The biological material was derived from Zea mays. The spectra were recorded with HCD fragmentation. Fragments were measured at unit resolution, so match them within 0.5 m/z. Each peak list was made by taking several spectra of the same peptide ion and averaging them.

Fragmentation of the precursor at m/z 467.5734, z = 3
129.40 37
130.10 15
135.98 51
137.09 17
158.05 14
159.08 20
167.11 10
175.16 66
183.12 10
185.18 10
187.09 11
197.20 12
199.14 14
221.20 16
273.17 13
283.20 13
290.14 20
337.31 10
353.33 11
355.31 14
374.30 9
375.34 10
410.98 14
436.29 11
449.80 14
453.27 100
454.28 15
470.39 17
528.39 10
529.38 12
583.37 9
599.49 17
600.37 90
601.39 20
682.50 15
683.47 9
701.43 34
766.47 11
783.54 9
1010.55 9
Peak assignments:
175.16,y1 +R
290.14,y2 +D
453.27,y3 +Y
600.37,y4 +F
701.43,y5 +T
355.31,b3 +KLI
470.39,b4 +D
599.49,b5 +E
273.17,y2-NH3
436.29,y3-NH3
583.37,y4-NH3
337.31,b3-H2O
783.54,b7-H2O
135.98,imm Y
454.28,y3 13C
601.39,y4 13C
Best hit: KLIDETTFYDR - secure, 99%
Molecular formula: C63H97N15O21
Calculated mass: 1399.6983 Da
Residues the ladder does not order: K1-I3